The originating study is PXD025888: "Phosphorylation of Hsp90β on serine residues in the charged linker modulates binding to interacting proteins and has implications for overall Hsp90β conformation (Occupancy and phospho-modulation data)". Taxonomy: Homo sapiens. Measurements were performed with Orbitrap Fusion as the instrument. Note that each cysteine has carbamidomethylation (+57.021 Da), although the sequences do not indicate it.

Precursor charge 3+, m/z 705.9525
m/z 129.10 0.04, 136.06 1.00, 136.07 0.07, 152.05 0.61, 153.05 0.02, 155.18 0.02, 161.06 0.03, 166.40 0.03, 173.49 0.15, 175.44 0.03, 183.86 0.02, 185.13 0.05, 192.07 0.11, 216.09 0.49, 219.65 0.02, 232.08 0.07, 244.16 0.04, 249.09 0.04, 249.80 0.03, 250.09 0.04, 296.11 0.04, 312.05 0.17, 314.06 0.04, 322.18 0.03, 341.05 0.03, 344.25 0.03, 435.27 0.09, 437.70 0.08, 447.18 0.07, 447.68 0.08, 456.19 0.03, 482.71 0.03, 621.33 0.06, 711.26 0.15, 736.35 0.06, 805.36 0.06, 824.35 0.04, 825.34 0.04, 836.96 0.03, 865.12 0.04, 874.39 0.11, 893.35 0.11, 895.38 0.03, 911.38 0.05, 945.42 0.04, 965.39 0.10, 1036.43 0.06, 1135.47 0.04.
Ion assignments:
b6 711.26
b8-H2O 893.35
b9-NH3 965.39
y3 435.27
b8-NH3++ 447.68
b8-H2O++ 447.18
y5 621.33
y7-H3PO4 805.36
y6 736.35
b10-NH3 1036.43
y1 185.13
b8 911.38
b7 824.35
b2-NH3 249.09
b7 isotope 825.34
b9-H2O++ 482.71
b8++ 456.19
y2 322.18
Peptide call: HQQDSDLSAACS[Phospho]DADLHR[Label:13C(6)15N(4)]
Probability: 0.99
Other candidates: nothing close
Calculated monoisotopic mass: 2114.8352 Da
Intensity explained: 25%
Species: Homo sapiens
Observed mass: 2114.836 Da
Stretches of unproven order: H1-D6, A9-S12, A14-D15